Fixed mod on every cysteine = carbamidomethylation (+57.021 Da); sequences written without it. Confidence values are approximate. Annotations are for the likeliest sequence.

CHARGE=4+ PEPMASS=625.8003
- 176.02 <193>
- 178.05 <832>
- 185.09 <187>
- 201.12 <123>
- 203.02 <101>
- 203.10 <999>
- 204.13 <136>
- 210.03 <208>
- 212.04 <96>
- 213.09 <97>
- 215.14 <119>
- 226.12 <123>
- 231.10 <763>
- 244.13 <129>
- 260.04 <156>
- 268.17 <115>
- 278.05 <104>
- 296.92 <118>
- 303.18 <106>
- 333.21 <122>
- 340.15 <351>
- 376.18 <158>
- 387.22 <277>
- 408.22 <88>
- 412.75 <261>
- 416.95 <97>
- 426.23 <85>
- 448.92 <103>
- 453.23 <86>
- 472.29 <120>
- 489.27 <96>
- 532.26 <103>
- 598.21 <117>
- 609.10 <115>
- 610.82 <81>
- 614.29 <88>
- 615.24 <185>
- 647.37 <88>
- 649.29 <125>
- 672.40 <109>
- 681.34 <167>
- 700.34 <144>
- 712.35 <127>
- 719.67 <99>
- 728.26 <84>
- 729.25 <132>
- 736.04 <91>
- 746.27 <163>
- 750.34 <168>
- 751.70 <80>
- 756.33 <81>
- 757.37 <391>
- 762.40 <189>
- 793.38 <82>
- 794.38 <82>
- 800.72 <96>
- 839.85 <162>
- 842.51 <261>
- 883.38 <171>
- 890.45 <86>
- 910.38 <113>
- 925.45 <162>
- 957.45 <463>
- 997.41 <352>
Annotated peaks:
a2+ 203.10
b2-H2O+ 213.09
y4-NH3++ 215.14
b2+ 231.10
y3+ 333.21
int SISV 387.22
y11++ 614.29
y6+ 647.37
y18+++ 681.34
y19+++ 719.67
b13++ 756.33
y20+++ 757.37
y7+ 762.40
y8+ 890.45
y17-CH4SO++ 925.45
y17++ 957.45
Potential peptides:
  TEIDKPSQM[+15.9949]QVTDVQDNSISVK, carrying a sodium ion in place of a proton (+21.982 Da) at an undetermined site 35%
  TEIDKP[+15.9949]SQMQVTDVQDNSISVK + a sodium ion in place of a proton (+21.982 Da) (site open) 5%
The doubt is over which residue is modified.
Precursor neutral mass: 2499.172 Da

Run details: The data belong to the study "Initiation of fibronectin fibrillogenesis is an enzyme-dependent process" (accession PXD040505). Biological source: Homo sapiens. The peptides come from proteins digested with trypsin. MS/MS fragmentation: HCD.